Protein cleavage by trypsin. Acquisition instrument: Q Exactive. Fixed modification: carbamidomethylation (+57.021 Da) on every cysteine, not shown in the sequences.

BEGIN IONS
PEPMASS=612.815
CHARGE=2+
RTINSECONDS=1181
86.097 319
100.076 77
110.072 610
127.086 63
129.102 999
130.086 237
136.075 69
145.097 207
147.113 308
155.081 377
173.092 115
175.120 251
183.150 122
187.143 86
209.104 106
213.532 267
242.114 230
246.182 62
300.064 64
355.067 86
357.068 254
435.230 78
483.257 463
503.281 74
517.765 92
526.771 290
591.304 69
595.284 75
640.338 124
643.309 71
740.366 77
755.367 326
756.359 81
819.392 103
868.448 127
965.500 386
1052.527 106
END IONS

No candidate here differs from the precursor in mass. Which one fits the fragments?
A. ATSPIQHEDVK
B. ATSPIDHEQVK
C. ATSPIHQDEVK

B; ATSPIDHEQVK. Number of matched b and y ions: 9 for A, 11 for B and 9 for C.

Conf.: very high
Explained peaks:
| m/z | ion |
|---|---|
| 129.10 | y1-H2O |
| 110.07 | imm(H) |
| 483.26 | y8^2 |
| 965.50 | y8 |
| 155.08 | b2-H2O |
| 755.37 | y6 |
| 86.10 | imm(L/I) |
| 147.11 | y1 |
| 526.77 | y9^2 |
| 130.09 | y1-NH3 |
| 242.11 | b3-H2O |
| 145.10 | a2 |
| 868.45 | y7 |
| 640.34 | y5 |
| 173.09 | b2 |
| 1052.53 | y9 |
| 517.77 | y9-H2O^2 |
| 503.28 | y4 |
| 246.18 | y2 |